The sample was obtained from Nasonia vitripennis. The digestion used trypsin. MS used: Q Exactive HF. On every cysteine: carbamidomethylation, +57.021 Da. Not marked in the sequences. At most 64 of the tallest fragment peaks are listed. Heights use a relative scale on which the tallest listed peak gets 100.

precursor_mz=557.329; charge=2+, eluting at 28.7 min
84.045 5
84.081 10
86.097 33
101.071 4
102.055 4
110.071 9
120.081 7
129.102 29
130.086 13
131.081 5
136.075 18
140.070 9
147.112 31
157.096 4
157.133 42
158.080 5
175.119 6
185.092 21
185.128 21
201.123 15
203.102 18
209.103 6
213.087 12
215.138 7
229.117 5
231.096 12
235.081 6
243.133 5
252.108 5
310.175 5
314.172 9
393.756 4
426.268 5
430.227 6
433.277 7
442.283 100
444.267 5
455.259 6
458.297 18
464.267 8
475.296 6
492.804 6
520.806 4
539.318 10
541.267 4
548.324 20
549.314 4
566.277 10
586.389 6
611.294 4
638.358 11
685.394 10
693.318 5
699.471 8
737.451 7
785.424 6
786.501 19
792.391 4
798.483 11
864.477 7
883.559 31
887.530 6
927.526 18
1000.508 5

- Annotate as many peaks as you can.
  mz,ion
147.11,y1 +K
458.30,y4 +PTL
586.39,y5 +K
699.47,y6 +L
786.50,y7 +S
393.76,y7^2
883.56,y8 +P
442.28,y8^2
492.80,y9^2 +T
231.10,b2 +ET
129.10,y1-H2O
130.09,y1-NH3
433.28,y8-H2O^2
213.09,b2-H2O
102.06,a1
203.10,a2
548.32,prec-H2O^2
157.10,PS-CO internal
185.09,PS internal
201.12,SL internal
215.14,TL internal
426.27,PSLK internal
84.05,imm(E-H2O)
84.08,imm(K-NH3)
86.10,imm(L/I)

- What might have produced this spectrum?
  1. ETPSLKPTLK, 99%

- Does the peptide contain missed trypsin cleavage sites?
  The peptide contains none.